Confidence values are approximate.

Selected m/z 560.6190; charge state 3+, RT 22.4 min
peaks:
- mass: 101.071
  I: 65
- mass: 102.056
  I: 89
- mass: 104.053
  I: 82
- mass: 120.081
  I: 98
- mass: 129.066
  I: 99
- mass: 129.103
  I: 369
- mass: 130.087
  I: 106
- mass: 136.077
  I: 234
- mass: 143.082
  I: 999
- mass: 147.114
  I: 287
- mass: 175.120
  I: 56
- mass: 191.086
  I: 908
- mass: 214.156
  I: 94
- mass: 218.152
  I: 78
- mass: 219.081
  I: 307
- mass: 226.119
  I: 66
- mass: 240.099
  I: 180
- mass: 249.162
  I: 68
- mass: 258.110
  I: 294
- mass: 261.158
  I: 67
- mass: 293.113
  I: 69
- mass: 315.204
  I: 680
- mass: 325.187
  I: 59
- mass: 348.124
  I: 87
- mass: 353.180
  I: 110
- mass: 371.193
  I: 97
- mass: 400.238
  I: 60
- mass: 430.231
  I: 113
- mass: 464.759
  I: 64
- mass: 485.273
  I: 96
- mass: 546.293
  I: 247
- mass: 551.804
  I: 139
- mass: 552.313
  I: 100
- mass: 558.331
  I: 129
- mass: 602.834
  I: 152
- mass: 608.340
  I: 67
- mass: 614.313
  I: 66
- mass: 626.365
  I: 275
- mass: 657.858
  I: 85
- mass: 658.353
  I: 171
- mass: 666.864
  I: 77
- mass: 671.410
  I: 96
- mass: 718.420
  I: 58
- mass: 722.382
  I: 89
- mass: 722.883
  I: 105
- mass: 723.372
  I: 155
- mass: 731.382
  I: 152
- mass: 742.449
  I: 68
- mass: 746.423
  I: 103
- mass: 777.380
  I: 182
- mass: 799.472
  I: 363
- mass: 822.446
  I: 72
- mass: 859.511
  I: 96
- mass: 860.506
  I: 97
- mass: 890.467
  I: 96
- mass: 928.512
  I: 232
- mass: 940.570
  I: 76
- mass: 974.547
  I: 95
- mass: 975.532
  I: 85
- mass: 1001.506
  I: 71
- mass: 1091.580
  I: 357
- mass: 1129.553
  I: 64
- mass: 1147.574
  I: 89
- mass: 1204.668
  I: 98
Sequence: SMEQIYEGAIKDPAK (99%)
Chemical formula: C73H118N18O25S | Precursor error: +6.9 ppm | Matched intensity: 64% | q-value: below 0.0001 | Protein: CO-methylating acetyl-CoA synthase (DEACI_1304, A0A8S0WGF2) | Precursor neutral mass: 1678.835 Da | Stretches of unproven order: S1-M2
Peak identities: {"101.071": "immonium Q", "102.056": "immonium E", "104.053": "immonium M", "129.066": "internal GA", "129.103": "y1-H2O", "130.087": "y1-NH3", "136.077": "immonium Y", "147.114": "y1", "191.086": "a2", "218.152": "y2", "219.081": "b2", "240.099": "internal EQ-H2O", "258.110": "internal EQ", "293.113": "internal YE", "315.204": "y3", "348.124": "b3", "371.193": "internal EQI", "400.238": "y8++", "430.231": "y4", "464.759": "y9++", "546.293": "y10++", "558.331": "y5", "602.834": "y11++", "657.858": "y12-H2O++", "658.353": "y12-NH3++", "666.864": "y12++", "671.410": "y6", "722.382": "y13-H2O++", "722.883": "y13-H2O++ M+1", "731.382": "y13++", "742.449": "y7", "799.472": "y8", "928.512": "y9", "1091.580": "y10", "1204.668": "y11"}

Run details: Taxonomy: Acididesulfobacillus acetoxydans. The sample: strain: DSM 29876; material: cells; medium: anoxic basal medium with glycerol and yeast extract; time: mid-exponential phase; treatment: nitrate as electron acceptor (20 mM nitrate). The proteins had been digested by trypsin. Spectra were recorded on Orbitrap Exploris 480 using HCD fragmentation.